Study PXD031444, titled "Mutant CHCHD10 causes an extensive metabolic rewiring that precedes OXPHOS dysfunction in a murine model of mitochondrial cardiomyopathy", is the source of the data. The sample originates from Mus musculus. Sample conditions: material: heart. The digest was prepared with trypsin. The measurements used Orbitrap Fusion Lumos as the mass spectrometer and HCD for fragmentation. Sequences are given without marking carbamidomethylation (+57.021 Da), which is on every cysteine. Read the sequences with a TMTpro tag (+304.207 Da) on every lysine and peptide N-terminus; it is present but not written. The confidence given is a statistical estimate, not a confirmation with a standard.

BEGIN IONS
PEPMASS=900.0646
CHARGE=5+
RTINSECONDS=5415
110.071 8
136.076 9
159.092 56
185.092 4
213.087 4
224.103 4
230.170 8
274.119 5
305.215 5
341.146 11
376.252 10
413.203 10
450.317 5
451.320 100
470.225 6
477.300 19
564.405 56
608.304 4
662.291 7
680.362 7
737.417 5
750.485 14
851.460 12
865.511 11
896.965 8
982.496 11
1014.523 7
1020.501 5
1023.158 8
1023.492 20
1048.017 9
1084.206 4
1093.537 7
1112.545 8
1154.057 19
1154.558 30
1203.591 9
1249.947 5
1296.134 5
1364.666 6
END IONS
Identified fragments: [(451.320, "y1"), (564.405, "y2"), (750.485, "y3"), (865.511, "y4"), (376.252, "b1"), (477.300, "b2"), (737.417, "b4"), (851.460, "b5"), (1014.523, "b6"), (896.965, "b13(2+)"), (982.496, "b15(2+)"), (1048.017, "b16(2+)"), (1154.057, "b18(2+)"), (1203.591, "b19(2+)"), (1023.158, "b25(3+)"), (185.092, "internal PS"), (213.087, "internal PD"), (341.146, "internal PQD"), (413.203, "internal PSLD"), (608.304, "internal PQDPLG"), (662.291, "internal PSHPQD"), (110.071, "imm(H)"), (136.076, "imm(Y)"), (159.092, "imm(W)"), (305.215, "whole tag"), (1023.492, "b25(3+)+i"), (1154.558, "b18(2+)+i")]
Peptide: ATPYNYPVPVRDDGNMPDVPSHPQDPLGPSLDWLK (0.90)
Modified residues: only the fixed ones | Error: +2.2 ppm | Share of listed intensity explained: 86% | Species: Mus musculus